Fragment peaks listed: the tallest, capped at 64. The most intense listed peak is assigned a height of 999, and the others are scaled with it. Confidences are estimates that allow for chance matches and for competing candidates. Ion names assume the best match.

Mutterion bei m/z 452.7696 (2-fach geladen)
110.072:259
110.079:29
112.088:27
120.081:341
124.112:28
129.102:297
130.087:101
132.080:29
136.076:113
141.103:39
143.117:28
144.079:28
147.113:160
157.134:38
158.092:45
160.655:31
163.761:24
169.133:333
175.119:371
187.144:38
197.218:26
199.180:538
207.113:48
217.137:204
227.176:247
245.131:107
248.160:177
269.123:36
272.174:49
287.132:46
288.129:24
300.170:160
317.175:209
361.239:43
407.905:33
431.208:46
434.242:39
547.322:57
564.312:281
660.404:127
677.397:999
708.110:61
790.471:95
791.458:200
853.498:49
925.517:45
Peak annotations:
- 129.102: y1-H2O
- 130.087: y1-NH3
- 147.113: y1
- 217.137: a2
- 245.131: b2
- 248.160: y2
- 361.239: y3
- 547.322: y4
- 660.404: y5
- 791.458: y6
Match: IMLWITK
Chance of being right: 0.99
Mods: none
Chemical formula: C44H73N9O9S
Precursor mass error: -0.6 ppm
Intensity explained: 23%
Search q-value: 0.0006
From protein: long-chain-fatty-acid--CoA ligase (409515, A0A7M7GPZ1)
Location: 90-96
Protein's organism: Apis mellifera
Observed mass: 903.525 Da
Order not shown by the fragments: none

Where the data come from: Sample species: Apis mellifera. Proteolysis was carried out with trypsin. Source instrument: Q Exactive.